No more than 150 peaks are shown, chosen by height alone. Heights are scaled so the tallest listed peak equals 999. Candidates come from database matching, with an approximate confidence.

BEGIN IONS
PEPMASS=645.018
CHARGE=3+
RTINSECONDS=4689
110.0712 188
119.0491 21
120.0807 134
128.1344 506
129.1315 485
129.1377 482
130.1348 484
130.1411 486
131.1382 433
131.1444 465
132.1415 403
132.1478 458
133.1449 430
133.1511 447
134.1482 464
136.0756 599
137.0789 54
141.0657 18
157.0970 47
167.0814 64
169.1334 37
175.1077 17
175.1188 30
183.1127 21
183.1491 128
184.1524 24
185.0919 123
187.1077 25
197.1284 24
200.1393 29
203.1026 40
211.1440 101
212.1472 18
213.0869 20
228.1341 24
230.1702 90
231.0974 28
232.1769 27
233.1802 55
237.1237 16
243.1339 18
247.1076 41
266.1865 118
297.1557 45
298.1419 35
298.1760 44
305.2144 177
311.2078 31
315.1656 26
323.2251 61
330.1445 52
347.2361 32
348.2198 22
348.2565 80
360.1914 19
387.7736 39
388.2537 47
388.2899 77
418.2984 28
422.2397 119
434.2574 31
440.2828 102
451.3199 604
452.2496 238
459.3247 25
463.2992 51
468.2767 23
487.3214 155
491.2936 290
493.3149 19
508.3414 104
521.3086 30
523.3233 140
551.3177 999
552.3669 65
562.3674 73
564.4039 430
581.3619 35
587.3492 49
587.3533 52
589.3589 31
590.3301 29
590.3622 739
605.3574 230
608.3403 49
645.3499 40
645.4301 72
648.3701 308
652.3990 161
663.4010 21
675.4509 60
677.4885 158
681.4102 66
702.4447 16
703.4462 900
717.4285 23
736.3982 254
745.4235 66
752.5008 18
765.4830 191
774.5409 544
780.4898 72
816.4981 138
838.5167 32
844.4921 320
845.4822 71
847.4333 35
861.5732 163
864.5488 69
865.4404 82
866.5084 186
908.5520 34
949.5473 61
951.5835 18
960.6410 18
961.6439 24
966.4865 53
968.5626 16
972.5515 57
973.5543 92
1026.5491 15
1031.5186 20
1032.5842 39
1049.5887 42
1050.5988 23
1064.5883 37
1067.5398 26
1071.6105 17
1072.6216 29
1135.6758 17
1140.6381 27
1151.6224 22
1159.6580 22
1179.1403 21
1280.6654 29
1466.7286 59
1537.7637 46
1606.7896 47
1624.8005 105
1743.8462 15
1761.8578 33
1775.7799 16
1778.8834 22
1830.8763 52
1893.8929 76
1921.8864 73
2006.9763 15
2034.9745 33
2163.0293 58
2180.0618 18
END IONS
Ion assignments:
| m/z | ion |
|---|---|
| 451.3199 | y1 +K(+304.21) |
| 508.3414 | y2 +G |
| 605.3574 | y3 +N(-17.03) |
| 736.3982 | y4 +M |
| 865.4404 | y5 +E |
| 966.4865 | y6 +T |
| 1067.5398 | y7 +T |
| 491.2936 | b1 +(+304.21)-W |
| 590.3622 | b2 +V |
| 703.4462 | b3 +I |
| 866.5084 | b4 +Y |
| 587.3492 | y3-H2O |
| 360.1914 | y4-NH3++ |
| 847.4333 | y5-H2O |
| 949.5473 | b5-H2O |
| 463.2992 | a1 |
| 562.3674 | a2 |
| 675.4509 | a3 |
| 838.5167 | a4 |
| 136.0756 | immonium Y |
| 305.2144 | tag ion |
| 128.1344 | reporter ion |
| 129.1315 | reporter ion |
| 129.1377 | reporter ion |
| 130.1348 | reporter ion |
| 130.1411 | reporter ion |
| 131.1382 | reporter ion |
| 131.1444 | reporter ion |
| 132.1415 | reporter ion |
| 132.1478 | reporter ion |
| 133.1449 | reporter ion |
| 133.1511 | reporter ion |
| 134.1482 | reporter ion |
| 137.0789 | immonium Y M+1 |
Top hit: (+304.21)-WVIYTTEMN(-17.03)GK(+304.21)
Match confidence: 75%
Precursor neutral mass: 1932.032 Da

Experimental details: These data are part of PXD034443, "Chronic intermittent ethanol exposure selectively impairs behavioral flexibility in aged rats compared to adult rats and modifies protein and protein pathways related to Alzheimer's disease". Biological source: Rattus norvegicus. Conditions of this sample: material: hippocampus; time: aged (70 weeks old at start); tmt mix: ethanol gavage and water gavage rats; fraction: 16. Enzymatic digestion was performed using trypsin. The peptides were measured on Q Exactive HF.